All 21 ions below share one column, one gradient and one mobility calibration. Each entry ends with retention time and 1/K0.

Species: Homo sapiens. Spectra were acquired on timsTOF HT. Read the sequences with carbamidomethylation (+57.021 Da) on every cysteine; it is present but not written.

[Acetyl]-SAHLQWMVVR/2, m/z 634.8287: 14.9 min, 1/K0 0.947
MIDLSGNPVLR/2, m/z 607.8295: 13.8 min, 1/K0 0.875
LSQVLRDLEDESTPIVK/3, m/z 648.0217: 15.0 min, 1/K0 0.869
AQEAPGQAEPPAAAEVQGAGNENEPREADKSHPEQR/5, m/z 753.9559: 6.1 min, 1/K0 0.967
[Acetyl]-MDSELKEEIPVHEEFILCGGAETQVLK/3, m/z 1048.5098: 18.3 min, 1/K0 1.117
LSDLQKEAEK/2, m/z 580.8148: 7.6 min, 1/K0 0.912
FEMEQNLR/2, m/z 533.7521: 7.8 min, 1/K0 0.871
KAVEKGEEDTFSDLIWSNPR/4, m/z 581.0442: 13.6 min, 1/K0 0.871
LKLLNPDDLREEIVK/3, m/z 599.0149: 14.9 min, 1/K0 0.887
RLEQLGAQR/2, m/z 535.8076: 4.6 min, 1/K0 0.860
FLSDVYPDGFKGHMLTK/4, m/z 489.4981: 13.1 min, 1/K0 0.876
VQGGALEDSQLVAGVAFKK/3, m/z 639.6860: 13.4 min, 1/K0 0.897
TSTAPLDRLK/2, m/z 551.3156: 6.8 min, 1/K0 0.888
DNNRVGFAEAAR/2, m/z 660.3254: 5.9 min, 1/K0 0.922
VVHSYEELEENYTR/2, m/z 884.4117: 8.6 min, 1/K0 1.081
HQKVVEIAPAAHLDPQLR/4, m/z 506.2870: 9.4 min, 1/K0 0.861
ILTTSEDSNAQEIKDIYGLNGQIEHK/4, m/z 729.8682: 13.0 min, 1/K0 0.962
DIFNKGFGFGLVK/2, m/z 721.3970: 17.5 min, 1/K0 0.986
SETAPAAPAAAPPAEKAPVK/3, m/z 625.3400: 6.1 min, 1/K0 0.895
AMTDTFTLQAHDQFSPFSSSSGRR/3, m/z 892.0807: 14.0 min, 1/K0 1.010
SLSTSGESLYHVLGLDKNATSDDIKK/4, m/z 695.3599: 14.5 min, 1/K0 0.912